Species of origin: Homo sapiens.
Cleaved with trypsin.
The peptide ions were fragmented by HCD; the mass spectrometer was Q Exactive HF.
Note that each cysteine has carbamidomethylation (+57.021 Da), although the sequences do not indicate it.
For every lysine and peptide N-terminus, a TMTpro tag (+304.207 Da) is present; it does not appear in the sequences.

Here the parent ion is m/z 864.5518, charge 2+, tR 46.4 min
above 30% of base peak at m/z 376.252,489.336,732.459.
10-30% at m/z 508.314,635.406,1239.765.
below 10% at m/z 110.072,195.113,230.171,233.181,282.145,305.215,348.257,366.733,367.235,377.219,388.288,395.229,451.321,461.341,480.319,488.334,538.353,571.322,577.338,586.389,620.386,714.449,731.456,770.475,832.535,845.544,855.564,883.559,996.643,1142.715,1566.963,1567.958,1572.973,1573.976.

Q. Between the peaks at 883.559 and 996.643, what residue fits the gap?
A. The match is leucine or isoleucine (L/I): gap 113.084, residue mass 113.084.

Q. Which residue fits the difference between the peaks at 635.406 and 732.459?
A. The spacing of 97.053 matches proline (P), whose residue mass is 97.053.

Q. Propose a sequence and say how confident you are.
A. ALPPSLIPPSK (prob. 99%)

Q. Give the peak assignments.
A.
451.321: y1
538.353: y2
635.406: y3
732.459: y4
845.544: y5
1142.715: y8
1239.765: y9
620.386: y9++
376.252: b1
489.336: b2
586.389: b3
770.475: b5
883.559: b6
996.643: b7
714.449: y4-H2O
348.257: a1
461.341: a2
855.564: a6
195.113: PP internal
282.145: PPS internal
395.229: LPPS internal
508.314: PPSLI internal
305.215: tag ion

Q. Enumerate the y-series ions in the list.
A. y1, y2, y3, y4, y5, y8 and y9.

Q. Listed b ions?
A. b1, b2, b3, b5, b6 and b7.

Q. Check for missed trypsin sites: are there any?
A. Missed sites: 0.

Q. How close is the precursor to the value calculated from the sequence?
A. Theoretical m/z = 864.5494, thus error = +2.8 ppm.